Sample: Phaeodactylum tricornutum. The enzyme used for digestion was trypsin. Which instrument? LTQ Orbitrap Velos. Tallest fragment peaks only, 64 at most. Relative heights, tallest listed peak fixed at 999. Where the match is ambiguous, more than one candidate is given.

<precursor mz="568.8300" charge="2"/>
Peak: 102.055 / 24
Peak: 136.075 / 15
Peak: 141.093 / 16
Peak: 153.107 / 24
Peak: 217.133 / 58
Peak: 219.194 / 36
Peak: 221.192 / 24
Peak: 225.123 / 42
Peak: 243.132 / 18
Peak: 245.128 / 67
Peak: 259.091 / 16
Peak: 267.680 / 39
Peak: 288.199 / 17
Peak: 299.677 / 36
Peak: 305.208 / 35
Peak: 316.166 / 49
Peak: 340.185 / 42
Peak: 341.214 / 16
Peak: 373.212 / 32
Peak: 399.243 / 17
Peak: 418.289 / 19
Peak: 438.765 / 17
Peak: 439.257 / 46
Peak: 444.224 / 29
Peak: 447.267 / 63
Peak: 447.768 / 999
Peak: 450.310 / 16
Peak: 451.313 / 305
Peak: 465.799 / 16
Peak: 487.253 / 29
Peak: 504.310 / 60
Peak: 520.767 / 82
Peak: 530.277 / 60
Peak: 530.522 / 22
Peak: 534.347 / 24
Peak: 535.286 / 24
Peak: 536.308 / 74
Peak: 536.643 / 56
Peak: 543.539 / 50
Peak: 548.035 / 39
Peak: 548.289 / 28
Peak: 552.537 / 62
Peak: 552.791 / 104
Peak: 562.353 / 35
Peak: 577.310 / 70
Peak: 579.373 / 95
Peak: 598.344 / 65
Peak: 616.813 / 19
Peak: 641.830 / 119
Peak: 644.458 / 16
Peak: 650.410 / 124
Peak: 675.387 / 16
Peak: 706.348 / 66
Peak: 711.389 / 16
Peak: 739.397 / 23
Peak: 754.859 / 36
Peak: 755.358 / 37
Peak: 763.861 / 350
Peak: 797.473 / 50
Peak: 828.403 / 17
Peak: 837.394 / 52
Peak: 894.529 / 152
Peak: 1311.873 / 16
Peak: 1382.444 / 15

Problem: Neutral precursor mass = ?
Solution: The calculation (m/z − 1.00728) × 2 returns 1135.645 Da.

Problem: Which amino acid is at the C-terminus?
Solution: It is lysine (K).

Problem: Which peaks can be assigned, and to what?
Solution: {"451.313": "y1", "579.373": "y2", "650.410": "y3", "797.473": "y4", "399.243": "y4(2+)", "894.529": "y5", "447.768": "y5(2+)", "504.310": "y6(2+)", "243.132": "b2", "340.185": "b3", "487.253": "b4", "439.257": "y5-NH3(2+)", "225.123": "b2-H2O", "102.055": "a1", "217.133": "internal PF-CO", "245.128": "internal PF", "316.166": "internal PFA", "444.224": "internal PFAQ", "305.208": "whole tag"}

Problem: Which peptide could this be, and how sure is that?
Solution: [Acetyl]-SLPFAQK[iTRAQ8plex] - almost certain

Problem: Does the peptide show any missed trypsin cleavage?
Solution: Missed sites: 0.

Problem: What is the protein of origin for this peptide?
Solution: Thiolase N-terminal domain-containing protein (PTTT1_LOCUS10788, A0A8J9X0C4), residues 2 to 8.

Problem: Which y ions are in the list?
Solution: y1, y2, y3, y4, y5 and y6.